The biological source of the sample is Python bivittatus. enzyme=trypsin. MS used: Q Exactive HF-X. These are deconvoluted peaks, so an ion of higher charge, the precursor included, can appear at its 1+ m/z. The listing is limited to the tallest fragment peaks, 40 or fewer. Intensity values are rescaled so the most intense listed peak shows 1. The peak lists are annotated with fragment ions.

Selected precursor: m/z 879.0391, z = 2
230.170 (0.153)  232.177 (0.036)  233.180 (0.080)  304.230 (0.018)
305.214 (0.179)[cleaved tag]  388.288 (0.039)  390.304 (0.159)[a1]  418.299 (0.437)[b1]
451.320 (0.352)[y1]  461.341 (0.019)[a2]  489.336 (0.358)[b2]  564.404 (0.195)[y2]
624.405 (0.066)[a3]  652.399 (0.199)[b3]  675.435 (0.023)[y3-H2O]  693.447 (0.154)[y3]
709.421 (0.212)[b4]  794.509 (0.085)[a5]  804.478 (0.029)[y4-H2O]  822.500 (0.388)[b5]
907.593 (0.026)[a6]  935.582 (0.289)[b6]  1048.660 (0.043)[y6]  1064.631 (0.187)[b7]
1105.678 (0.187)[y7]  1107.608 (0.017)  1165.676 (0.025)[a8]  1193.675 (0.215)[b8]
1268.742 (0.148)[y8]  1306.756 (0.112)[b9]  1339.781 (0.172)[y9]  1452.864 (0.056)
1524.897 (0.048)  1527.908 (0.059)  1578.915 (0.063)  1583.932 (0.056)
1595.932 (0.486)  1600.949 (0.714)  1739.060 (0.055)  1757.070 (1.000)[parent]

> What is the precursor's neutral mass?
M = (m/z − 1.00728) × 2 = 1756.064 Da.

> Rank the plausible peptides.
[TMTpro]-LAYGLLEELK[TMTpro]
Chance of being right: 0.99

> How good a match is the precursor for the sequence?
theoretical_mz=879.0389; error=+0.3 ppm.